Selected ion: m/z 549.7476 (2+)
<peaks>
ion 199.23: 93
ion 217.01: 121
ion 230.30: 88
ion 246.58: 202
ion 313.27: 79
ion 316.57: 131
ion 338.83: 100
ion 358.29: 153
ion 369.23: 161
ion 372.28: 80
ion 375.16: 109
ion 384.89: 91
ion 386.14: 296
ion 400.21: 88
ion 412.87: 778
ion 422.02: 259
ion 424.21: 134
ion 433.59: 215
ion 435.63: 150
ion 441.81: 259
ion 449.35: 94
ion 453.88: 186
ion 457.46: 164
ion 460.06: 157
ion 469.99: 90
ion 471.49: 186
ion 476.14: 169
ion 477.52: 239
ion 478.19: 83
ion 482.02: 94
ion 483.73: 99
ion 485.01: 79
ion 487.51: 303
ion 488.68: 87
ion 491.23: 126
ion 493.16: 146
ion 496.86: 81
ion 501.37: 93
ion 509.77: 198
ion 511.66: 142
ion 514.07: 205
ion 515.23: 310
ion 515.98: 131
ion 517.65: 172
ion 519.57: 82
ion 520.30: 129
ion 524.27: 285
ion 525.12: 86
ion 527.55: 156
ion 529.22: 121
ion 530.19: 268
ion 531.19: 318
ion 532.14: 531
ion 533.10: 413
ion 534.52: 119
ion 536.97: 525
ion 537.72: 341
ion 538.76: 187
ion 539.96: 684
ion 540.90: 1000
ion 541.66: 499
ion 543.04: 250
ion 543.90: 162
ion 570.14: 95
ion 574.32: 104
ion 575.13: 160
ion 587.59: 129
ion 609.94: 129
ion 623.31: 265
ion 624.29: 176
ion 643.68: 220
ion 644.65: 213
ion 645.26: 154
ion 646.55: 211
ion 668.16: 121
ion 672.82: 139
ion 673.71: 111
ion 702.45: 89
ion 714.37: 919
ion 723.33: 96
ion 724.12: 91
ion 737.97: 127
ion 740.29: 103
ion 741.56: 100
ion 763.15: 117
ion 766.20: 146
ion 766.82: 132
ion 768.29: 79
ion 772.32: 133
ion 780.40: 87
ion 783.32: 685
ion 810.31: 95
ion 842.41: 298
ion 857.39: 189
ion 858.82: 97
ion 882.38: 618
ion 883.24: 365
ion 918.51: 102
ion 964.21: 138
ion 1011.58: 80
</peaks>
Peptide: SEVC(cam)VYDAR
P(correct): 99%
PTMs: carbamidomethylation on C4; Elemental formula: C45H71N13O17S; Mass error: -0.5 ppm; Explained intensity: 19%; Protein match: carotenoid 9,10-dioxygenase (KP509_01G061900, A0A8T2VKA3); Location: 508-516; Neutral mass: 1097.481 Da; Order not shown by the fragments: Y6-R9
Peak annotations: {"b2": 217.01, "b4": 476.14, "y4": 524.27, "y4+i": 525.12, "p-H2O^2": 540.90, "b5": 575.13, "y5": 623.31, "y6": 783.32, "y7": 882.38, "y7+i": 883.24, "y8": 1011.58}

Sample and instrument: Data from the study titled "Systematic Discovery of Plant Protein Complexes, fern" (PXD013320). Sample source (organism): Ceratopteris richardii. Conditions of this sample: run type: fraction series; material: frond extract; extract: native extract, size exclusion chromatography. The proteins underwent trypsin digestion. Acquired on Orbitrap Fusion. Low-resolution MS/MS; allow 0.5 m/z on fragment masses.